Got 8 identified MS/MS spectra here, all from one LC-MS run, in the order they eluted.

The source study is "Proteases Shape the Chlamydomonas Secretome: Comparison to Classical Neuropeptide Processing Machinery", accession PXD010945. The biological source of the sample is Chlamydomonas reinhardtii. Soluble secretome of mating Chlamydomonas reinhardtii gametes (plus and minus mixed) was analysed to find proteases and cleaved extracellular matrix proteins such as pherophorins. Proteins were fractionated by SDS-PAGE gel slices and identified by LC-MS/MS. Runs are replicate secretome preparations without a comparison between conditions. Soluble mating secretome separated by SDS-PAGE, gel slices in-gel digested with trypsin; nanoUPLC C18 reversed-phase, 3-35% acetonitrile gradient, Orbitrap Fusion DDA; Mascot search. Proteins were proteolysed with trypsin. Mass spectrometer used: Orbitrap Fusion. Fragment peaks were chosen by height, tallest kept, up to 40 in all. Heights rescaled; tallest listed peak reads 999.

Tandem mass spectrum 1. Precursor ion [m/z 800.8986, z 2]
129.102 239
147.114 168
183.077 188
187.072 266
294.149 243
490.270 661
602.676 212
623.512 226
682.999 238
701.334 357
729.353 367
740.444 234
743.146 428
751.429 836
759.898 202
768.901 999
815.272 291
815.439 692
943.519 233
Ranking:
1) EAGEEAAKPVEPVM(ox)K	90%
Fragment matches: 768.901 -> parent-CH4SO^2, 815.439 -> y7, 490.270 -> y4, 294.149 -> y2, 129.102 -> y1-H2O, 943.519 -> y8, 183.077 -> b2-H2O, 147.114 -> y1

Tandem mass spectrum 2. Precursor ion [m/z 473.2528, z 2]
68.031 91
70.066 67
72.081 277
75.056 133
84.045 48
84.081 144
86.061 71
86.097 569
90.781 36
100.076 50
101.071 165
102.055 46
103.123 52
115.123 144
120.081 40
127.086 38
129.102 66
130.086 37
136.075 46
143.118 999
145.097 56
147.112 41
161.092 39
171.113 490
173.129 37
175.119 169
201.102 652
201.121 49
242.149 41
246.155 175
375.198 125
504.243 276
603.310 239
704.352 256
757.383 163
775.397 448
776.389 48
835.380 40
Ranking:
1) GIATVEEAR	99%
Fragment matches: 143.118 -> a2, 86.097 -> immonium L/I, 171.113 -> b2, 775.397 -> y7, 72.081 -> immonium V, 504.243 -> y4, 704.352 -> y6, 603.310 -> y5, 246.155 -> y2, 175.119 -> y1, 757.383 -> y7-H2O, 375.198 -> y3, 201.121 -> TV internal, 84.045 -> immonium E-H2O, 102.055 -> immonium E, 242.149 -> b3, 173.129 -> TV-CO internal

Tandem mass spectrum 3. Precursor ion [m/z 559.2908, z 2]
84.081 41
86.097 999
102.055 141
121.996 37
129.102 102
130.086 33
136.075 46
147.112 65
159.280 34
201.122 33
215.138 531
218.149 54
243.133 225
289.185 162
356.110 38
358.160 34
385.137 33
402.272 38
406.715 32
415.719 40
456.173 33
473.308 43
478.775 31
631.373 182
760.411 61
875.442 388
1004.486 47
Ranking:
1) LEDEASALAAK	99%
Fragment matches: 86.097 -> immonium L/I, 215.138 -> a2, 875.442 -> y9, 243.133 -> b2, 631.373 -> y7, 289.185 -> y3, 102.055 -> immonium E, 129.102 -> y1-H2O, 147.112 -> y1, 760.411 -> y8, 218.149 -> y2, 1004.486 -> y10, 473.308 -> y5, 84.081 -> immonium K-NH3, 402.272 -> y4, 358.160 -> b3, 130.086 -> y1-NH3, 201.122 -> y2-NH3

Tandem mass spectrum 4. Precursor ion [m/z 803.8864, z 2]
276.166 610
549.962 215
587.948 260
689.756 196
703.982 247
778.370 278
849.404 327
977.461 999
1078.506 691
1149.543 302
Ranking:
1) AAVTDATGAASSAAADTR	85%
2) AAVTDATGAASSAATDAR	5%
More than one sequence is compatible with the scan.
Fragment matches (first sequence): 977.461 -> y11, 1078.506 -> y12, 276.166 -> y2, 849.404 -> y9, 1149.543 -> y13, 778.370 -> y8

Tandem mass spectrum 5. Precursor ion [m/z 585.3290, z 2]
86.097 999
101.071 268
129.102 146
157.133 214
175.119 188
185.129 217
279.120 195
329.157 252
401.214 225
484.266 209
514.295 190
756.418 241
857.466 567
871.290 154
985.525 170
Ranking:
1) LAQTELLPER	99%
Fragment matches: 86.097 -> immonium L/I, 857.466 -> y7, 101.071 -> immonium Q, 756.418 -> y6, 401.214 -> y3, 185.129 -> b2, 157.133 -> a2, 484.266 -> y8-H2O^2, 514.295 -> y4, 175.119 -> y1, 985.525 -> y8

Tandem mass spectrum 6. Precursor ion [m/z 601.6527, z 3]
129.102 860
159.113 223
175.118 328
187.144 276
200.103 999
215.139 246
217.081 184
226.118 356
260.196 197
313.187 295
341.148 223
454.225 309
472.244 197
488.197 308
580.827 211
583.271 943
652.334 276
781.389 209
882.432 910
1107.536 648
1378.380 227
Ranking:
1) AQLLAQAPQTENTYVR	90%
Fragment matches: 200.103 -> b2, 882.432 -> y7, 1107.536 -> y9, 226.118 -> PQ internal, 175.118 -> y1, 313.187 -> b3, 652.334 -> y5, 781.389 -> y6

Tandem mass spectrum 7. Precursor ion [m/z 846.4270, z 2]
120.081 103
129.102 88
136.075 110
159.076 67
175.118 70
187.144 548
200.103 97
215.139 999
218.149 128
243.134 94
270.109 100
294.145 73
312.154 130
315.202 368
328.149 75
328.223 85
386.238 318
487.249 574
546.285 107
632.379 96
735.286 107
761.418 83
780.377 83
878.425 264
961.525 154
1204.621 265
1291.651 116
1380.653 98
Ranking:
1) ELSASGDASIEFVAPAK	99%
Fragment matches: 215.139 -> a2, 315.202 -> y3, 386.238 -> y4, 1204.621 -> y12, 961.525 -> y9, 312.154 -> b3-H2O, 218.149 -> y2, 1291.651 -> y13, 120.081 -> immonium F, 632.379 -> y6, 243.134 -> b2, 129.102 -> y1-H2O, 761.418 -> y7, 159.076 -> SA internal

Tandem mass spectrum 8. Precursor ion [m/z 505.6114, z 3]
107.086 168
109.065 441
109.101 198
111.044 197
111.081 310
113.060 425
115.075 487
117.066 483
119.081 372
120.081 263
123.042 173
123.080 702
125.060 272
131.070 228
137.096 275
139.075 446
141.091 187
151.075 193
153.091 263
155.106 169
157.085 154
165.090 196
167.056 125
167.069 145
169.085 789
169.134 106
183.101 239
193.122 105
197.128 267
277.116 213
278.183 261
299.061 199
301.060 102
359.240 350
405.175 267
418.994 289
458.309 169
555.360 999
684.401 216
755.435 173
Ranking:
1) EIFEQLAEPVIAR	90%
Fragment matches: 555.360 -> y5, 359.240 -> y3, 405.175 -> FEQ internal, 120.081 -> immonium F, 278.183 -> y5^2, 684.401 -> y6, 755.435 -> y7, 458.309 -> y4